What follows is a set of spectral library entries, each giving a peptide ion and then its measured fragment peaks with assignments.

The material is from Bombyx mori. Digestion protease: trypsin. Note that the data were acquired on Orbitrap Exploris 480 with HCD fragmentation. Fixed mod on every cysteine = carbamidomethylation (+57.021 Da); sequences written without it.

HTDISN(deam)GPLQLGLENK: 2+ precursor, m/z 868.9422
158.0930 : 52
175.1195 : 312
183.1495 : 103
197.1291 : 84
201.1230 : 54
211.1451 : 57
215.1393 : 118
226.1186 : 87
232.1419 : 83
239.1142 : 214 b2+
243.1340 : 105
244.1311 : 101 y2-NH3+
255.1459 : 200
261.1566 : 174 y2+
272.1722 : 206
286.1403 : 324
298.1763 : 91
321.1573 : 80
354.1410 : 115 b3+
357.1767 : 146 internal LEN
376.1535 : 74
379.2360 : 77
390.2004 : 75 y3+
397.2465 : 98
417.1808 : 141
439.2314 : 54
466.2665 : 314
467.2169 : 64
484.2787 : 111
530.2686 : 60
531.2686 : 73
553.2981 : 63
560.3073 : 129 y5+
579.3536 : 104
651.2790 : 77 b6-H2O+
669.2863 : 138 b6+
673.3926 : 101 y6+
681.3770 : 290
682.3803 : 999
762.3248 : 83
804.4200 : 58
824.5071 : 111
850.5364 : 104
851.4107 : 127
859.9407 : 182 precursor-H2O++
883.3459 : 77
936.4399 : 52 b9+
967.3862 : 55
987.4898 : 97
988.4954 : 120
1011.5980 : 57 y9+
1053.4423 : 106
1054.4294 : 114
1064.5006 : 91 b10+
1068.6080 : 234 y10+
1151.5582 : 61
1166.5302 : 73
1167.5186 : 89
1183.6307 : 90 y11+
1267.5687 : 133
1268.5602 : 134
1270.6620 : 108 y12+
1313.4998 : 71
1498.7761 : 81 y14+
Assignment confidence: 99%

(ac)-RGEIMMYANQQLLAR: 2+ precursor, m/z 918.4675
151.2491 : 72
158.0927 : 100 y1-NH3+
175.1193 : 999 y1+
199.1206 : 192 b1+
229.1303 : 170 y2-NH3+
243.1085 : 84 internal NQ
246.1562 : 171 y2+
282.1093 : 89
340.1599 : 91
342.2140 : 158 y3-NH3+
359.2384 : 109 y3+
368.1575 : 323 b3-NH3+
385.1835 : 300 b3+
395.1961 : 99
453.2461 : 214
472.3249 : 77 y4+
481.2444 : 188 b4-NH3+
498.2726 : 107 b4+
526.2345 : 79
563.2640 : 82
600.3873 : 86 y5+
612.2831 : 173 b5-NH3+
618.7788 : 171 b10++
627.2931 : 82
629.3078 : 163 b5+
682.8105 : 211 b11++
728.4410 : 84 y6+
739.3533 : 156 b12++
739.8437 : 92
743.3220 : 99 b6-NH3+
760.3519 : 210 b6+
842.4859 : 188 y7+
885.9512 : 120
887.9470 : 144
890.4378 : 70
896.4630 : 77
897.4516 : 169
900.4488 : 82
900.9534 : 364
909.4647 : 309 precursor-H2O++
909.9596 : 966 precursor-NH3++
913.5238 : 407 y8+
923.4136 : 273 b7+
994.4559 : 256 b8+
1076.5886 : 507 y9+
1108.5004 : 209 b9+
1207.6284 : 510 y10+
1236.5586 : 179 b10+
1336.6284 : 79
1338.6722 : 493 y11+
1364.6031 : 215 b11+
1449.6963 : 93 a12+
1451.7466 : 293 y12+
1477.6868 : 186 b12+
1590.7816 : 93 b13+
1633.8010 : 136
1634.8419 : 110
1637.8324 : 410 y14+
1638.8140 : 297
1661.8208 : 321 b14+
1662.8040 : 201
1679.8308 : 159
1680.7769 : 108
1691.8240 : 74
Assignment confidence: 90%

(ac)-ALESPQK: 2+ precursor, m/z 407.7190
86.0603 : 459 a1+
86.0966 : 999 imm L/I
87.0556 : 72
101.0712 : 125 imm Q
102.0552 : 137 imm E
104.0531 : 59
110.0715 : 185
112.0872 : 48
115.0867 : 73
120.0811 : 391
128.1073 : 132
129.1025 : 391 y1-H2O+
130.0866 : 171 y1-NH3+
131.1183 : 76
136.0760 : 245
143.1183 : 270
147.1131 : 236 y1+
153.1392 : 57
155.0814 : 40
158.0926 : 48
159.0921 : 84
170.0604 : 52
171.1132 : 102
173.1290 : 59
175.1195 : 231
181.1340 : 93
185.1652 : 75
199.1446 : 526 a2+
201.1238 : 40
204.1349 : 41
209.1292 : 38 b2-H2O+
213.1596 : 43
226.1192 : 202 internal PQ
227.1410 : 76 b2+
239.6487 : 79
241.0825 : 38
247.1084 : 124
258.1443 : 70 y2-NH3+
265.1189 : 109
272.1724 : 260
275.1730 : 37 y2+
337.1885 : 51
372.2255 : 408 y3+
373.2174 : 82
415.2311 : 249
425.7133 : 61
433.2155 : 39
459.2571 : 197 y4+
481.2287 : 46
490.2343 : 138
504.2550 : 59
537.2164 : 68
545.2612 : 44
545.7518 : 185
554.2625 : 131
570.2900 : 124 y5-H2O+
576.2923 : 43
588.2997 : 264 y5+
603.3237 : 83
643.3404 : 48
667.3024 : 79
684.2757 : 64
701.3859 : 117 y6+
702.3451 : 61
Assignment confidence: 85%

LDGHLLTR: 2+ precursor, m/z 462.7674
102.0553 : 75
110.0716 : 707 imm H
112.0763 : 64
112.0873 : 66 imm R-NH3
116.0708 : 53
120.0811 : 400
128.1072 : 50
129.1024 : 342
130.0867 : 132
133.0432 : 90
136.0761 : 398
147.1133 : 246
158.0927 : 86 y1-NH3+
167.0943 : 149 internal GH-CO
169.1336 : 52
175.1196 : 522 y1+
178.0620 : 75
178.1345 : 77
183.1134 : 140
195.0889 : 276 internal GH
199.0720 : 76
201.1240 : 341 a2+
211.1218 : 53
223.1561 : 106 internal HL-CO
229.1183 : 143 b2+
239.1149 : 141
251.1511 : 179 internal HL
253.1679 : 54
258.1449 : 52 a3+
259.1405 : 124 y2-NH3+
260.1973 : 70
264.1098 : 51
276.1679 : 166 y2+
278.1143 : 77
308.1734 : 113 internal GHL
310.1155 : 203 internal DGH
320.2015 : 423 y5++
331.1940 : 139
333.0866 : 93
347.1823 : 53
348.7121 : 245 y6++
359.2423 : 81
371.2408 : 191 y3-H2O+
377.1947 : 109
389.2519 : 544 y3+
395.2045 : 165 a4+
397.2170 : 66 y7-H2O++
406.2267 : 335 y7++
423.1966 : 171 b4+
434.2152 : 87
441.2470 : 55
452.2272 : 119
453.7609 : 73 precursor-H2O++
502.3367 : 999 y4+
508.2926 : 53 a5+
536.2857 : 57 b5+
571.3212 : 146
639.3975 : 124 y5+
695.3017 : 86
696.4194 : 425 y6+
739.4139 : 66
762.4136 : 78
811.4446 : 440 y7+
844.4542 : 61
Assignment confidence: 99%